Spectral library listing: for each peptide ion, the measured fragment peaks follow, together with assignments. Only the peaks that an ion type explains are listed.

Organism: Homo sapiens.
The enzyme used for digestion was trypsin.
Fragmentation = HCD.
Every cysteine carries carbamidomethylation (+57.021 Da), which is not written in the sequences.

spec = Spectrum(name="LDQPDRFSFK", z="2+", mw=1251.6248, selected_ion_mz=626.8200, mass_to_charge=[101.071, 120.081, 129.102, 130.086, 147.112, 201.123, 229.118, 244.092, 294.181, 329.180, 357.175, 369.187, 381.213, 448.734, 503.758, 504.252, 512.763, 528.279, 570.276, 603.287, 617.813, 684.380, 725.357, 750.355, 799.410, 878.451, 879.440, 896.460, 931.460, 941.441, 959.456, 1006.512, 1007.496, 1024.518, 1078.529, 1106.523, 1122.526, 1139.545], y=[37, 25, 20, 20, 25, 13, 18, 10, 10, 3, 10, 3, 4, 13, 34, 50, 11, 3, 14, 4, 3, 18, 4, 4, 5, 13, 12, 100, 5, 4, 10, 7, 13, 14, 13, 7, 3, 13], label=["immonium Q", "immonium F", "y1-H2O", "y1-NH3", "y1", "a2", "b2", "DQ internal", "y2", "a3", "b3", "PDR internal", "y3", "y7²⁺", "y8-H2O²⁺", "y8-NH3²⁺", "y8²⁺", "y4", "y9²⁺", "PDRFS internal", "p-H2O²⁺", "y5", "b6", "PDRFSF internal", "y6", "y7-H2O", "y7-NH3", "y7", "a8", "b8-H2O", "b8", "y8-H2O", "y8-NH3", "y8", "a9", "b9", "y9-NH3", "y9"])
Estimated confidence: 99%

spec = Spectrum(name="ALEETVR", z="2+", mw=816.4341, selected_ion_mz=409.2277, mass_to_charge=[157.135, 158.094, 175.120, 185.130, 201.125, 215.141, 243.136, 257.162, 274.189, 314.173, 358.210, 373.710, 375.237, 486.269, 504.281, 615.315, 633.325, 746.412], y=[60, 1, 11, 18, 1, 4, 4, 2, 5, 1, 2, 2, 14, 4, 30, 12, 100, 4], label=["a2", "y1-NH3", "y1", "b2", "TV internal", "LE-CO internal", "LE internal", "y2-NH3", "y2", "b3", "y3-NH3", "y6²⁺", "y3", "y4-H2O", "y4", "y5-H2O", "y5", "y6"])
Estimated confidence: 99%

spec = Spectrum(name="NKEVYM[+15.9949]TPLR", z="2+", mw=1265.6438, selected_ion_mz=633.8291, mass_to_charge=[136.076, 175.119, 225.135, 226.119, 243.145, 354.177, 355.161, 368.230, 372.188, 385.255, 469.276, 471.258, 486.304, 569.339, 576.808, 732.405, 796.400, 831.475, 895.469, 960.512, 1024.516, 1025.518], y=[8, 24, 11, 64, 44, 32, 21, 10, 46, 22, 8, 6, 17, 36, 6, 72, 54, 81, 63, 100, 54, 55], label=["immonium Y", "y1", "b2-H2O", "b2-NH3", "b2", "b3-H2O", "b3-NH3", "y3-NH3", "b3", "y3", "y4-NH3", "b4", "y4", "y5-CH4SO", "y9²⁺", "y6-CH4SO", "y6", "y7-CH4SO", "y7", "y8-CH4SO", "y8", "y8 iso1"])
Estimated confidence: 99%

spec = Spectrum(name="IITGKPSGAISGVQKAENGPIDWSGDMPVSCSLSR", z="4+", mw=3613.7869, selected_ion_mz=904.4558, mass_to_charge=[104.053, 159.077, 159.092, 175.119, 199.181, 227.175, 260.088, 262.151, 274.119, 287.172, 302.113, 328.224, 446.165, 453.230, 462.267, 513.334, 518.750, 532.808, 622.297, 648.287, 709.333, 732.826, 754.946, 774.086, 803.093, 808.400, 819.472, 825.479, 876.487, 887.440, 896.486, 900.198, 936.459, 938.564, 1001.556, 1010.063, 1025.581, 1036.492, 1059.064, 1067.581, 1082.611, 1151.524, 1160.608, 1181.680, 1208.542, 1290.154, 1295.580, 1309.733, 1355.679, 1596.693], y=[12, 4, 65, 9, 22, 18, 9, 12, 13, 14, 13, 6, 5, 81, 12, 11, 17, 5, 17, 5, 54, 4, 13, 12, 4, 18, 21, 12, 25, 7, 9, 9, 4, 18, 12, 43, 5, 33, 10, 100, 4, 19, 10, 10, 50, 39, 32, 4, 17, 6], label=["immonium M", "TG internal", "immonium W", "y1", "a2", "b2", "SGD internal", "y2", "WS internal", "TGK internal", "DW internal", "b3", "DWSG internal", "y8²⁺", "y4", "b5", "y9²⁺", "b12-H2O²⁺", "y5", "y12²⁺", "y6", "y13-NH3²⁺", "b16²⁺", "b23³⁺", "b24³⁺", "y7", "b17²⁺", "b9", "b18²⁺", "y8-H2O", "b19-NH3²⁺", "p-NH3⁴⁺", "b28³⁺", "b10", "b21-NH3²⁺", "b21²⁺", "b11", "y9", "b22-NH3²⁺", "b22²⁺", "b12", "y10", "b23²⁺", "b13", "y11", "b26²⁺", "y12", "b14", "b27²⁺", "y14"])
Estimated confidence: 99%